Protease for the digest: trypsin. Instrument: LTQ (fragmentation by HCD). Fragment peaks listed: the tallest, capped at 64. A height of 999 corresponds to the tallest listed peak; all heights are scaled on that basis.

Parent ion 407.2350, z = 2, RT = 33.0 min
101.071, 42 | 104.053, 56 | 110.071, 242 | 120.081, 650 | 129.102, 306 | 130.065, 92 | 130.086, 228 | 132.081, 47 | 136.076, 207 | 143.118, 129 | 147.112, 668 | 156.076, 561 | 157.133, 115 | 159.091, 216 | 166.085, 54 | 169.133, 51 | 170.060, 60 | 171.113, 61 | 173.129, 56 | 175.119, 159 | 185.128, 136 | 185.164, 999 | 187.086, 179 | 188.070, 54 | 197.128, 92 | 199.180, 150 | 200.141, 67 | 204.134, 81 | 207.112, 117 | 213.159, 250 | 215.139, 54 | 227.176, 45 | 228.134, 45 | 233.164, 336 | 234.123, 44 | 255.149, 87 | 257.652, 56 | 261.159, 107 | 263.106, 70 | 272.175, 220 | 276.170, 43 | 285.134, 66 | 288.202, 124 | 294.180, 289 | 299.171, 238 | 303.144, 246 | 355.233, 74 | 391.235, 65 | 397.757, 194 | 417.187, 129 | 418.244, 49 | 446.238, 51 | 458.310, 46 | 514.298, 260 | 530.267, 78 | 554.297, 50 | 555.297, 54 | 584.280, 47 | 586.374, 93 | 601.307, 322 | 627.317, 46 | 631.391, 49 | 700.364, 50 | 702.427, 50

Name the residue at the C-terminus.
H, histidine.

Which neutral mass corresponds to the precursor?
812.455 Da, where the mass equals 2 times (m/z − 1.00728).

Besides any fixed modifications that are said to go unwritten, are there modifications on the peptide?
None to report.

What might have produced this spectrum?
LVALNFH, 0.99

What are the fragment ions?
110.071 is immonium H, 120.081 is immonium F, 156.076 is y1+, 185.164 is a2+, 213.159 is b2+, 285.134 is y2-H2O+, 299.171 is internal-ALN, 303.144 is y2+, 417.187 is y3+, 446.238 is internal-ALNF, 530.267 is y4+, 584.280 is y5-NH3+, 601.307 is y5+